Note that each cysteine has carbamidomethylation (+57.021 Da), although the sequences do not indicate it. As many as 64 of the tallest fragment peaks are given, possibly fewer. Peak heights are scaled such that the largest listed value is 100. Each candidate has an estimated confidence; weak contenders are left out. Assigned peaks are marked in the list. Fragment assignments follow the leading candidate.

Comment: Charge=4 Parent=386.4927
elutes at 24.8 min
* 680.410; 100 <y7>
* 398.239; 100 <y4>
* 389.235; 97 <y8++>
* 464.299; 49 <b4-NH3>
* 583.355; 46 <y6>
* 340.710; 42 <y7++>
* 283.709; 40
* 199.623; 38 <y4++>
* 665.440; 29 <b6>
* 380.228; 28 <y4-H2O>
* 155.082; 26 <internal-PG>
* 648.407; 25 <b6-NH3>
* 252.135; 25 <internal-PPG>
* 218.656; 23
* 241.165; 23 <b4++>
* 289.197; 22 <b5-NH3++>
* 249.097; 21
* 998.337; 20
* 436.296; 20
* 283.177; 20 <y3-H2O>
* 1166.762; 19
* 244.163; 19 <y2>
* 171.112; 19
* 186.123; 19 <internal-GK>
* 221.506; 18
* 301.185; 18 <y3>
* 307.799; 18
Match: KRPVIATPPGKPGPK, very high, 99%
Modified residues: none; Molecular formula: C71H123N21O17; Theoretical neutral mass: 1541.9406 Da; Precursor error: +0.7 ppm; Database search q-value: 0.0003; Protein: Outer membrane biogenesis protein (YhjG-like) (Rmet_2640, Q1LK09); Position in protein: 691-705; Stretches of unproven order: K1-V4, I5-A6, G10-K11, P14-K15

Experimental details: The biological source of the sample is Cupriavidus metallidurans CH34. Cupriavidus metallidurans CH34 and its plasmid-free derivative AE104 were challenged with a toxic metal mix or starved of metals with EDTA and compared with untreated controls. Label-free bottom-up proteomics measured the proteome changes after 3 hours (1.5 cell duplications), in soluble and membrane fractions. Sample conditions: medium: Tris-buffered mineral salt medium with sodium gluconate. The protease here was trypsin. MS/MS on Orbitrap Exploris 480, fragmentation by HCD.